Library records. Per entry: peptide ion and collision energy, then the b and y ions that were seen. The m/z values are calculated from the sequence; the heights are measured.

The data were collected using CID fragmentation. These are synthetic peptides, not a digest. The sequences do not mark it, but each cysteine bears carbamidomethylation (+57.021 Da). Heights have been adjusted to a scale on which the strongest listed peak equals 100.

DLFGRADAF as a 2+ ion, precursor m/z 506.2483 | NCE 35
166.086 20 y1
229.118 32 b2
237.123 10 y2
330.677 10 b6^2+
352.150 2 y3
376.187 17 b3
392.193 96 y7^2+
423.187 3 y4
423.709 17 b8^2+
433.208 3 b4
448.735 3 y8^2+
579.289 3 y5
589.309 7 b5
636.310 58 y6
660.346 6 b6
775.373 20 b7
783.378 100 y7
846.410 69 b8

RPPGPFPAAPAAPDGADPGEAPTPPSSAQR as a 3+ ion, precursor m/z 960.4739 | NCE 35
303.178 1 y2
323.169 1 y6^2+
371.696 10 y7^2+
374.215 2 y3
446.245 1 b9^2+
461.247 2 y4
470.746 8 y9^2+
506.265 7 y10^2+
530.290 4 b11^2+
548.279 1 y5
565.809 14 b12^2+
614.335 1 b13^2+
645.331 7 y6
647.823 78 y13^2+
652.357 4 b6
671.849 5 b14^2+
700.359 4 b15^2+
705.336 12 y14^2+
735.878 17 b16^2+
740.855 3 y15^2+
742.384 85 y7
749.409 1 b7
769.366 5 y16^2+
793.392 62 b17^2+
820.446 5 b8
841.918 4 b18^2+
843.432 5 y8
870.429 8 b19^2+
875.406 49 y18^2+
891.484 21 b9
910.924 10 y19^2+
934.950 76 b20^2+
940.485 100 y9
946.443 2 y20^2+
970.469 20 b21^2+
994.969 18 y21^2+
1011.522 42 y10
1018.995 4 b22^2+
1030.488 2 y22^2+
1059.573 9 b11
1069.519 94 b23^2+
1114.533 3 y24^2+
1118.045 2 b24^2+
1130.611 39 b12
1140.564 5 y11
1188.067 1 y25^2+
1197.586 4 y12
1210.088 4 b26^2+
1236.593 1 y26^2+
1253.604 5 b27^2+
1289.122 6 b28^2+
1294.639 33 y13
1313.630 4 y28^2+
1342.690 5 b14
1353.151 4 b29^2+
1399.712 2 b15
1409.666 7 y14
1470.749 6 b16
1537.724 2 y16
1585.776 30 b17
1749.804 5 y18
1868.893 3 b20
1939.930 2 b21

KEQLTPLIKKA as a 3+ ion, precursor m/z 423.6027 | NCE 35
218.150 5 y2
230.168 3 y4^2+
250.147 1 b4^2+
258.145 3 b2
286.710 5 y5^2+
300.671 23 b5^2+
335.237 100 y6^2+
346.245 16 y3
349.198 12 b6^2+
386.203 54 b3
405.740 24 b7^2+
442.302 3 y8^2+
459.329 19 y4
462.282 1 b8^2+
499.287 23 b4
506.332 10 y9^2+
526.329 2 b9^2+
570.853 19 y10^2+
572.413 12 y5
590.377 10 b10^2+
600.335 27 b5
669.466 47 y6
770.513 2 y7
810.472 2 b7
883.598 1 y8

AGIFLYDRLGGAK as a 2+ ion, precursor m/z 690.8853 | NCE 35
242.150 8 b3
275.171 4 y3
301.193 3 y6^2+
332.193 8 y4
358.706 4 y7^2+
389.218 18 b4
440.238 7 y8^2+
445.277 8 y5
468.751 6 b8^2+
496.780 20 y9^2+
502.302 18 b5
525.293 8 b9^2+
553.803 7 b10^2+
570.314 91 y10^2+
582.314 8 b11^2+
601.378 84 y6
617.833 11 b12^2+
626.856 24 y11^2+
655.367 26 y12^2+
665.366 8 b6
716.405 35 y7
780.393 25 b7
879.468 100 y8
936.494 13 b8
992.552 50 y9
1049.578 13 b9
1106.599 12 b10
1139.621 24 y10
1163.621 10 b11
1234.658 24 b12
1252.705 10 y11

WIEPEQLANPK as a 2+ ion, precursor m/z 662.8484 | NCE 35
244.166 7 y2
300.171 19 b2
358.208 9 y3
429.246 28 y4
448.745 4 y8^2+
513.267 7 y9^2+
542.330 4 y5
655.309 5 b5
670.388 2 y6
783.367 2 b6
799.431 2 y7
896.451 100 b7
967.488 6 b8
1025.526 64 y9
1081.531 6 b9
1138.610 2 y10

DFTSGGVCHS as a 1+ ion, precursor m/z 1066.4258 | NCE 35
403.139 18 y3
502.208 4 y4
559.229 9 y5
565.225 3 b6
616.251 17 y6
664.294 8 b7
703.283 23 y7
804.331 26 y8
824.324 8 b8
951.399 74 y9
961.383 100 b9

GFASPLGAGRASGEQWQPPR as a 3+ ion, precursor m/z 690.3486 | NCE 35
205.097 2 b2
276.134 3 b3
363.166 8 b4
369.224 19 y3
497.283 6 y4
536.780 2 b12^2+
542.762 1 y9^2+
573.303 4 b6
629.812 10 b14^2+
630.325 6 b7
656.331 2 y11^2+
683.362 6 y5
684.842 6 y12^2+
701.362 2 b8
720.361 51 y13^2+
748.871 17 y14^2+
786.881 9 b16^2+
805.413 6 y15^2+
811.421 3 y6
850.911 35 b17^2+
853.940 100 y16^2+
897.456 27 y17^2+
899.437 2 b18^2+
932.974 28 y18^2+
985.521 3 b11
997.485 2 y8
1072.553 1 b12

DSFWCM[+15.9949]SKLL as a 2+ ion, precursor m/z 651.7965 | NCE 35
245.186 19 y2
350.135 4 b3
373.281 3 y3
460.313 4 y4
477.233 4 y7^2+
529.707 46 b8^2+
536.214 14 b4
550.767 18 y8^2+
586.249 100 b9^2+
594.283 8 y9^2+
607.348 10 y5
696.245 5 b5
767.379 15 y6
843.280 7 b6
930.312 10 b7
953.458 13 y7
1058.407 76 b8
1100.527 2 y8
1171.491 18 b9

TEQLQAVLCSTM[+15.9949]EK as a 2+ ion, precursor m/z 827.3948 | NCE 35
276.155 3 y2
359.156 10 b3
423.191 12 y3
472.240 11 b4
524.238 14 y4
600.299 12 b5
611.271 37 y5
671.336 18 b6
712.350 20 y12^2+
770.404 41 b7
771.301 89 y6
883.488 35 b8
884.385 100 y7
983.454 42 y8
1043.519 20 b9
1054.491 46 y9
1130.551 9 b10
1182.549 24 y10
1231.599 5 b11
1295.633 10 y11
1378.634 6 b12
1423.692 2 y12
1507.677 4 b13

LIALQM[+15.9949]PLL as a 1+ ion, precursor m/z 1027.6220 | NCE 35
298.213 2 b3
342.239 5 y3
489.274 39 y4
539.355 7 b5
617.333 14 y5
686.391 100 b6
730.417 15 y6
783.443 18 b7
801.454 48 y7
896.527 52 b8
914.538 6 y8

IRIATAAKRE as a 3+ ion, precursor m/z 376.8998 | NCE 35
148.060 2 y1
216.632 7 y3^2+
252.150 48 y4^2+
270.192 14 b2
278.184 10 b5^2+
287.669 45 y5^2+
304.162 40 y2
313.703 7 b6^2+
338.193 24 y6^2+
349.221 12 b7^2+
383.277 10 b3
430.253 19 y8^2+
432.257 74 y3
454.314 55 b4
491.319 10 b9^2+
503.294 100 y4
508.304 40 y9^2+
555.361 38 b5
574.331 48 y5
626.398 38 b6
675.378 10 y6
697.436 10 b7

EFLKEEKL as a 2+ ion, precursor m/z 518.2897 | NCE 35
260.197 27 y2
277.118 24 b2
323.692 13 y5^2+
380.234 15 y6^2+
388.695 5 b6^2+
389.239 51 y3
390.202 16 b3
452.742 65 b7^2+
453.768 100 y7^2+
646.377 45 y5
647.340 53 b5
759.461 75 y6
776.383 20 b6
904.477 20 b7
906.529 2 y7

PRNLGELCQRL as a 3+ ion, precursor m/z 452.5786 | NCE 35
132.102 1 y1
208.634 1 y3^2+
241.148 2 b4^2+
254.161 2 b2
269.658 5 b5^2+
288.203 6 y2
288.650 27 y4^2+
334.180 51 b6^2+
345.192 52 y5^2+
368.204 8 b3
390.722 92 b7^2+
409.713 6 y6^2+
416.262 51 y3
438.224 8 y7^2+
470.737 21 b8^2+
481.288 7 b4
534.766 5 b9^2+
538.310 10 b5
551.787 2 y9^2+
576.292 100 y4
612.817 17 b10^2+
629.838 2 y10^2+
667.352 53 b6
689.376 23 y5
780.436 12 b7
818.419 2 y6
875.440 1 y7